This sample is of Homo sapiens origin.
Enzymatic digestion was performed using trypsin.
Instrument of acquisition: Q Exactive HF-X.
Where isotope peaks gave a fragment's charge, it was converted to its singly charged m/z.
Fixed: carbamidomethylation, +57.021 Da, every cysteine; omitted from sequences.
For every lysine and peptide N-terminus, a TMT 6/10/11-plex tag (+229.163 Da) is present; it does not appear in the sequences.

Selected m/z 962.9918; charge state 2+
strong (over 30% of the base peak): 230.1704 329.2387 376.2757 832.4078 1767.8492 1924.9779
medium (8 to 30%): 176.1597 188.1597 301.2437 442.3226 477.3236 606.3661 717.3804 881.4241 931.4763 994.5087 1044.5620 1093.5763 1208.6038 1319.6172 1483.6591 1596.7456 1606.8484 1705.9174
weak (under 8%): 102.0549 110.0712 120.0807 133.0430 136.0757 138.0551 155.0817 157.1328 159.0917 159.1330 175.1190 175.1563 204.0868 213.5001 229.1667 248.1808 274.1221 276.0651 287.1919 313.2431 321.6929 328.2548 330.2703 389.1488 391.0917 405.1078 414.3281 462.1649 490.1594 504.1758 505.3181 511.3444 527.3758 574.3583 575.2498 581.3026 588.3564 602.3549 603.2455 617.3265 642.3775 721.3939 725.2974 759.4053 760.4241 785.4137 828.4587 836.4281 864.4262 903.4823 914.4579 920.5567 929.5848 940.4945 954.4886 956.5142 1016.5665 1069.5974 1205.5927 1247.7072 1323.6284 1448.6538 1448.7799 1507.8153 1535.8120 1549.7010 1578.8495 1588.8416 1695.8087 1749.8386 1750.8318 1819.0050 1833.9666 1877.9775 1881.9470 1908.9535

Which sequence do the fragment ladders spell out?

The precursor has m/z 962.9918 and charge 2+, which gives a neutral mass of 1923.969 Da.

y-ion series, C-terminus onward, starting at 19.018 (water plus a proton):
y1 376.2757: +357.2579 = K(+229.16)
y2 477.3236: +101.0479 = T
y3 606.3661: +129.0425 = E
y4 721.3939: +115.0278 = D
y5 881.4241: +160.0302 = C(+57.02)
y6 994.5087: +113.0846 = L/I
y7 1093.5763: +99.0676 = V
y8 1208.6038: +115.0275 = D
y9 1323.6284: +115.0246 = D
y10 1483.6591: +160.0307 = C(+57.02)
y11 1596.7456: +113.0865 = L/I
Intact peptide (MH+) less the final y ion: 328.23 = V with the terminal +229.16

b series, reading in from the N-terminus, initial value a proton (1.007):
b1 329.2387: +328.2314 = V with the terminal +229.16
b2 442.3226: +113.0839 = L/I
b3 602.3549: +160.0323 = C(+57.02)
b4 717.3804: +115.0255 = D
b5 832.4078: +115.0274 = D
b6 931.4763: +99.0685 = V
b7 1044.5620: +113.0857 = L/I
b9 1319.6172: +275.0552 = a mass that would fit C(+57.02) + D
b10 1448.6538: +129.0366 = E
b11 1549.7010: +101.0472 = T
The last b ion falls 357.26 short of MH+ minus water, which corresponds to K(+229.16)

Matched peptide: VLCDDVICDETK. Calculated mass: 1923.969 Da. These steps cannot tell L from I.

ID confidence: confident
Interpreted peaks:
ion	m/z
whole tag	230.17
p	1924.98
b5	832.41
b1	329.24
y1	376.28
a1	301.24
y3	606.37
b6	931.48
b4	717.38
y5	881.42
y2	477.32
b2	442.32
y7	1093.58
b9	1319.62
y6	994.51
b7	1044.56
y11	1596.75
y8	1208.60
y10	1483.66
y4	721.39
b3	602.35
y9	1323.63
y3-H2O	588.36
b10	1448.65
internal CDD	391.09
a2	414.33
a6	903.48
a3	574.36
internal LCDD	504.18
internal CD	276.07
internal CDDV	490.16
internal LC	274.12
imm(C(cam))	133.04
b11	1549.70
a7	1016.57
internal LCD	389.15
imm(E)	102.05
internal CDE	405.11